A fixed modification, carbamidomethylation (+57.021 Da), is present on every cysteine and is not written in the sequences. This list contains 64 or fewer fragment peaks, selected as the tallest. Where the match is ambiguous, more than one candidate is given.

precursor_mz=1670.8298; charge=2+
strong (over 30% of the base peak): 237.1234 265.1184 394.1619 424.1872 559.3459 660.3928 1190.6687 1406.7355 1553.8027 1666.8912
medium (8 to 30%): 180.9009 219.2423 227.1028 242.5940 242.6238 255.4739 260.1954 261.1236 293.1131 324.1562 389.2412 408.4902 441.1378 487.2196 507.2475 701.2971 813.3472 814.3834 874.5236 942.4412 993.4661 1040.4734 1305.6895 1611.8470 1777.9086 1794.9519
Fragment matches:
y2 +LK	260.1954
y3 +E	389.2412
y5 +GL	559.3459
y6 +T	660.3928
y8 +TI	874.5236
y11 +STQ	1190.6687
y12 +D	1305.6895
y13 +T	1406.7355
y14 +F	1553.8027
y15 +L	1666.8912
y16 +Q	1794.9519
b2 +TY	265.1184
b3 +E	394.1619
b4 +L	507.2475
b8	993.4661
y16-NH3	1777.9086
a2	237.1234
int(PE)	227.1028
int(PY)	261.1236
int(YE)	293.1131
int(PEP)	324.1562
int(PYY)	424.1872
int(PEPY)	487.2196
int(PYYYN)	701.2971
int(PEPYYY)	813.3472
int(PYYYNL)	814.3834
Likeliest peptide: TYELPEPYYYNLQLFTDSTQTITGLELK (prob. 99%)
Modified residues: none
Formula: C155H230N32O50
Theoretical neutral mass: 3339.6439 Da
Mass error: +0.4 ppm
Protein: Uncharacterized protein (Fjoh_2068, A5FI74)
Species: Flavobacterium johnsoniae
Measured neutral mass: 3339.645 Da

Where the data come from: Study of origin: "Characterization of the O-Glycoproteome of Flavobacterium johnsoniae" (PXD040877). Material from Flavobacterium johnsoniae UW101 was analysed. Sample conditions: strain: UW101; extract: SDS-PAGE gel bands, trypsin digest. The protease used was trypsin. Instrument for these spectra: Orbitrap Fusion Lumos.